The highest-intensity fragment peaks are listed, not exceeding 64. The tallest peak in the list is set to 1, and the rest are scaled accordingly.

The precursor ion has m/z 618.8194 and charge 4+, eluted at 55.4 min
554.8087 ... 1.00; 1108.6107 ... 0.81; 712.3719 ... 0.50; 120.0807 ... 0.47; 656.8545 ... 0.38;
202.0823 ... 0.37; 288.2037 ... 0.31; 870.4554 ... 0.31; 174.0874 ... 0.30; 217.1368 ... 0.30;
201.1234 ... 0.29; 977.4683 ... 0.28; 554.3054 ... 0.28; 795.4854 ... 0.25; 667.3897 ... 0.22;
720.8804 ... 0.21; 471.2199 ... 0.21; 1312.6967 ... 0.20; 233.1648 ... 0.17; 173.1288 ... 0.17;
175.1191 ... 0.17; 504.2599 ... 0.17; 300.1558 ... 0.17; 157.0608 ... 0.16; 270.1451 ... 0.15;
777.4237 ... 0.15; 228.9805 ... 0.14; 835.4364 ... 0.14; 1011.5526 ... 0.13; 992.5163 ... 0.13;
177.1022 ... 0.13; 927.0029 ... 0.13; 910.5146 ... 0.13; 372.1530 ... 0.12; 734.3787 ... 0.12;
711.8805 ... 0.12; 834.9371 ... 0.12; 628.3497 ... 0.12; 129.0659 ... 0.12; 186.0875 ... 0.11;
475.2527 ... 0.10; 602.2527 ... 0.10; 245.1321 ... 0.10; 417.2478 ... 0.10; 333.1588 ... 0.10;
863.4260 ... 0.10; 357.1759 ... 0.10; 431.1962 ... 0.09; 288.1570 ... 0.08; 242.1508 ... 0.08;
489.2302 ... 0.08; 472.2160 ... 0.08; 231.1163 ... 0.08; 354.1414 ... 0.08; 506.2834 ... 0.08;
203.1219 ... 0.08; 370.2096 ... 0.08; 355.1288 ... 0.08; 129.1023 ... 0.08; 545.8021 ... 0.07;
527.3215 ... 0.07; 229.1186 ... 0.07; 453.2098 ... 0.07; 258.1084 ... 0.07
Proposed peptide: NSSTVMIADIQGFPTDKLHEIR 99%
Precursor mass error: +0.3 ppm
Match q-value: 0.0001
Observed mass: 2471.248 Da
Fragment matches:
F immonium: 120.0807
internal TV-CO: 173.1288
a2: 174.0874
y1: 175.1191
internal QG: 186.0875
internal TV: 201.1234
b2: 202.0823
internal VM-CO: 203.1219
internal MI-CO: 217.1368
internal DI: 229.1186
internal VM: 231.1163
internal IQ: 242.1508
internal MI: 245.1321
internal STV-H2O: 270.1451
internal STV: 288.1570
y2: 288.2037
internal IAD: 300.1558
internal QGF: 333.1588
internal DIQ: 357.1759
y9+++: 370.2096
b4-H2O: 372.1530
y3: 417.2478
internal MIAD: 431.1962
b5-H2O: 471.2199
b5: 489.2302
y8++: 506.2834
y9-H2O++: 545.8021
y4: 554.3054
y9++: 554.8087
b6-H2O: 602.2527
y10++: 628.3497
y11++: 656.8545
y5: 667.3897
y12-H2O++: 711.8805
y12-NH3++: 712.3719
y12++: 720.8804
y13++: 777.4237
y6: 795.4854
y14++: 834.9371
y14++ iso1: 835.4364
y15++: 870.4554
y7: 910.5146
y16++: 927.0029
y17++: 992.5163
y8: 1011.5526
y9: 1108.6107
y11: 1312.6967

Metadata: The sample: organism: Metallosphaera javensis; material: whole cells; treatment: none (host monoculture). The peptides come from proteins digested with trypsin. MS instrument: Orbitrap Exploris 480 | fragmentation: HCD.